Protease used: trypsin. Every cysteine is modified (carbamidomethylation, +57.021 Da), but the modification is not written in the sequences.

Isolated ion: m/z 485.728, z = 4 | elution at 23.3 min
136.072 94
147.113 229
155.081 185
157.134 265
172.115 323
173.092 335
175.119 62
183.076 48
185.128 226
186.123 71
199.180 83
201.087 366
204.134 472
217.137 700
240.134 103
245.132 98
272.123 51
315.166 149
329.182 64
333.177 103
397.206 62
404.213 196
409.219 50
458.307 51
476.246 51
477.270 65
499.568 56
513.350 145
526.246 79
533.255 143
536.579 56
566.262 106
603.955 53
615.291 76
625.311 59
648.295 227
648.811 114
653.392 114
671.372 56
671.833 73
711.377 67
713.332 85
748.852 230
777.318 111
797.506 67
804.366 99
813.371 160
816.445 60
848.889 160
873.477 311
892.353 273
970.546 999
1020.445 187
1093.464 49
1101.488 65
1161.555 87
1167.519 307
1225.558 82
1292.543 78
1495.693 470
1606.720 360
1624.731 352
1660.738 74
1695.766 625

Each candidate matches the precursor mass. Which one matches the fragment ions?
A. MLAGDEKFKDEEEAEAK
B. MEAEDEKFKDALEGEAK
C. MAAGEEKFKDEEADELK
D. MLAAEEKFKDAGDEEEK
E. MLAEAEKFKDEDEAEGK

E; MLAEAEKFKDEDEAEGK. Matching b and y ions: 4 for A, 3 for B, 1 for C, 8 for D and 15 for E.

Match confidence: 0.99
Annotation: y1 (147.113), int(LA-CO) (157.134), int(AE-CO) (173.092), int(AE-H2O) (183.076), int(LA) (185.128), y2-H2O (186.123), int(AE) (201.087), y2 (204.134), a2 (217.137), b2 (245.132), int(AEA) (272.123), y3-H2O (315.166), int(AEK) (329.182), y3 (333.177), y4 (404.213), int(AEKF) (476.246), y5 (533.255), b14+++ (536.579), y7 (777.318), b14++ (804.366), y8 (892.353), y9 (1020.445), y10 (1167.519), y13 (1495.693), y14-H2O (1606.720), y14 (1624.731), y15 (1695.766)